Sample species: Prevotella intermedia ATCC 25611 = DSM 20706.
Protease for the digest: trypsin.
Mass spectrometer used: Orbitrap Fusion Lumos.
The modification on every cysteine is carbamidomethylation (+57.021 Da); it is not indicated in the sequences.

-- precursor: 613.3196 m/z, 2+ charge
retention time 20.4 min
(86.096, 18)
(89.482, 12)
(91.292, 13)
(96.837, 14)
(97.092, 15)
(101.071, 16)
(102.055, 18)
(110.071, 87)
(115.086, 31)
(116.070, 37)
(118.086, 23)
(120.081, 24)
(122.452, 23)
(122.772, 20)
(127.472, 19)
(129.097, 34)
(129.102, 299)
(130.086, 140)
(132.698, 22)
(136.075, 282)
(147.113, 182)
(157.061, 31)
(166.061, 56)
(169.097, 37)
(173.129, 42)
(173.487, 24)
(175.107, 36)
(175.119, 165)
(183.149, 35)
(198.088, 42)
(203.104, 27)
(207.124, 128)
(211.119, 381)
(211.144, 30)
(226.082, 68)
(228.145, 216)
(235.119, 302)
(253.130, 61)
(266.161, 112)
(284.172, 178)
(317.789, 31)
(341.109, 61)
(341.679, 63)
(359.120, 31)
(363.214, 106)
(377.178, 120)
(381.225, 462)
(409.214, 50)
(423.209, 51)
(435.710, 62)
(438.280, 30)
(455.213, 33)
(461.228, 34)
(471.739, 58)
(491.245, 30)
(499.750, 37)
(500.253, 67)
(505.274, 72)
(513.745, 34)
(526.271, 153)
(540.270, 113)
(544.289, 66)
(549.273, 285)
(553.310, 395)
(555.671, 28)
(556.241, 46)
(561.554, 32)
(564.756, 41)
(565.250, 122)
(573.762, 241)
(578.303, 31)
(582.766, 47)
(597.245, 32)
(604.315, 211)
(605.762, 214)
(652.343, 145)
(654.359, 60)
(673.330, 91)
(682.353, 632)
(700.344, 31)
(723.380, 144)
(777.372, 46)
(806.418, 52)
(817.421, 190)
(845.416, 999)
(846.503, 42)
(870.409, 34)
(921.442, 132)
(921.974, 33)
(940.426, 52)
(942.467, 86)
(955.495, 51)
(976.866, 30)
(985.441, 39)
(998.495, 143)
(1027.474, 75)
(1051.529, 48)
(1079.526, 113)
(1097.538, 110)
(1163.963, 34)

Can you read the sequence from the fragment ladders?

Precursor: m/z 613.3196; charge: 2+; neutral mass: 1224.625 Da.

y series (read from the C-terminus; start 19.018, water plus a proton):
y1 147.113: +128.095 = K
y2 284.172: +137.059 = H
y3 381.225: +97.053 = P
y4 544.289: +163.064 = Y
y5 673.330: +129.041 = E
y? 998.495: +325.165 = a stretch that the mass alone does not identify
Last y -> MH+ (whole peptide): 227.14 = a gap, perhaps A + R, or L/I + N, or Q + V

b ladder (N-terminus first), start = proton (1.007):
b2 228.145: +227.138 = a gap, perhaps A + R, or L/I + N, or Q + V
b4 438.280: +210.135 = a gap, perhaps L/I + P
b5 553.310: +115.030 = D
b6 682.353: +129.043 = E
b7 845.416: +163.063 = Y
b8 942.467: +97.051 = P
b9 1079.526: +137.059 = H
MH+ minus water minus the last b ion: 128.10 = K

Together the steps give <227.138><210.135>DEYPHK, with each open stretch written as its mass.

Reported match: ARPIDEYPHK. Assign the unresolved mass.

227.138 = AR (calculated 227.138)
210.135 = PI (calculated 210.137)
Whole peptide: calculated 1224.625 Da, measured 1224.625.

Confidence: high, 99%
Peak annotations: Imm-L/I at 86.096, Imm-E at 102.055, Imm-H at 110.071, y1-18 at 129.102, y1-17 at 130.086, Imm-Y at 136.075, y1 at 147.113, internal-PI-28 at 183.149, internal-PH-28 at 207.124, b2-17 at 211.119, internal-PI at 211.144, b2 at 228.145, internal-PH at 235.119, y2-18 at 266.161, y2 at 284.172, b6^2 at 341.679, y3-18 at 363.214, y3 at 381.225, b7^2 at 423.209, b4 at 438.280, internal-PIDE at 455.213, b8^2 at 471.739, y8^2 at 499.750, b9^2 at 540.270, y4 at 544.289, b5 at 553.310, precursor-18^2 at 604.315, a6 at 654.359, y5 at 673.330, b6 at 682.353, a7 at 817.421, b7 at 845.416, b8 at 942.467, y8 at 998.495, a9 at 1051.529, b9 at 1079.526